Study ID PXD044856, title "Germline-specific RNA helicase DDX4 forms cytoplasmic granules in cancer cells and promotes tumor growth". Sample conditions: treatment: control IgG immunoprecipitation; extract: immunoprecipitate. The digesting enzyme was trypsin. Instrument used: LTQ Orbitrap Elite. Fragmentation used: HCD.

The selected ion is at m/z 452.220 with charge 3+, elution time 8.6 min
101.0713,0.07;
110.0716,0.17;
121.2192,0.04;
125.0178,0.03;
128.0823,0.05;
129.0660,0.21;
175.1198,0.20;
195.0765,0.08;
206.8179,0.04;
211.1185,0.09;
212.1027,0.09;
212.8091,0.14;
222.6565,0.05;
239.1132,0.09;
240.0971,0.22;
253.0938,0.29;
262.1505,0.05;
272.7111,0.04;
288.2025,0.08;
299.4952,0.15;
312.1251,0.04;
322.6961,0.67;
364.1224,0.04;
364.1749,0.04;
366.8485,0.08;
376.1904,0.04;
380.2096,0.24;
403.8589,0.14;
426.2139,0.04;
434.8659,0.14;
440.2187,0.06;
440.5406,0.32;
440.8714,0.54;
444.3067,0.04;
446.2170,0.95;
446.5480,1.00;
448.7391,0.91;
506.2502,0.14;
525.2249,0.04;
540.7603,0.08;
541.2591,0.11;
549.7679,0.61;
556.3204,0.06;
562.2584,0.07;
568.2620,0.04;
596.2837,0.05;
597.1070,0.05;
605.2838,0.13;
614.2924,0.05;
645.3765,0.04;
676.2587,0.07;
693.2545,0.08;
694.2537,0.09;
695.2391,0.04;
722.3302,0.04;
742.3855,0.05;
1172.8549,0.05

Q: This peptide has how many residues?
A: Residues: 11.

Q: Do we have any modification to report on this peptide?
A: None to report.

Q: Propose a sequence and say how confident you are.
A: QQSDHDAERLR [99%]

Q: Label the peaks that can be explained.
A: a1+ = 101.0713, H immonium = 110.0716, y1+ = 175.1198, y3++ = 222.6565, b2-H2O+ = 239.1132, b2-NH3+ = 240.0971, internal DH = 253.0938, y2+ = 288.2025, y5++ = 322.6961, y9+++ = 366.8485, y6++ = 380.2096, y3+ = 444.3067, p-H2O+++ = 446.2170, p-NH3+++ = 446.5480, y7++ = 448.7391, y8++ = 506.2502, b9-H2O++ = 525.2249, y9-H2O++ = 540.7603, y9-NH3++ = 541.2591, y9++ = 549.7679, y4-NH3+ = 556.3204, y10-NH3++ = 605.2838, b6-H2O+ = 693.2545, y6-NH3+ = 742.3855